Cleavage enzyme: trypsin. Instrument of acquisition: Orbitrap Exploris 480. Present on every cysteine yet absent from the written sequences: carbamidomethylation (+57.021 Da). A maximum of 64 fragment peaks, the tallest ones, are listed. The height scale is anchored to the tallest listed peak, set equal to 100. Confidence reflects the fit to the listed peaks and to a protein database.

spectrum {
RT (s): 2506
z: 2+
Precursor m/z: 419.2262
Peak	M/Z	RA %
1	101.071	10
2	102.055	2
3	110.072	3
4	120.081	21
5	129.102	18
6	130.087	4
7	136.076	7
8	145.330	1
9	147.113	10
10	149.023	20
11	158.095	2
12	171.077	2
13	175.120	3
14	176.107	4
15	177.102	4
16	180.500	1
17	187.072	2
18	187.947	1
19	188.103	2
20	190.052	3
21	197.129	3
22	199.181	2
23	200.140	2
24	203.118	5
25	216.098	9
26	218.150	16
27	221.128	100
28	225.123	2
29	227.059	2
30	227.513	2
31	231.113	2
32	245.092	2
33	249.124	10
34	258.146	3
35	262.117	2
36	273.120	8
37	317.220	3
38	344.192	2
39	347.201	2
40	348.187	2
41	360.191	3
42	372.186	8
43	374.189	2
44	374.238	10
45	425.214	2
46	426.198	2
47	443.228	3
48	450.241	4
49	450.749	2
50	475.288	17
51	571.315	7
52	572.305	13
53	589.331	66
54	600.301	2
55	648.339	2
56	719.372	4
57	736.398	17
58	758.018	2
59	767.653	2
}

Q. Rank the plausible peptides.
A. TFNTGVAK
Match confidence: 99%

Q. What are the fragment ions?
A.
  147.113 y1 +K
  218.150 y2 +A
  317.220 y3 +V
  374.238 y4 +G
  475.288 y5 +T
  589.331 y6 +N
  736.398 y7 +F
  249.124 b2 +TF
  129.102 y1-H2O
  130.087 y1-NH3
  200.140 y2-H2O
  571.315 y6-H2O
  572.305 y6-NH3
  719.372 y7-NH3
  360.191 y7-NH3^2
  231.113 b2-H2O
  221.128 a2
  188.103 internal-NT-CO
  216.098 internal-NT
  258.146 internal-TGV
  262.117 internal-FN
  273.120 internal-NTG
  372.186 internal-NTGV
  120.081 imm(F)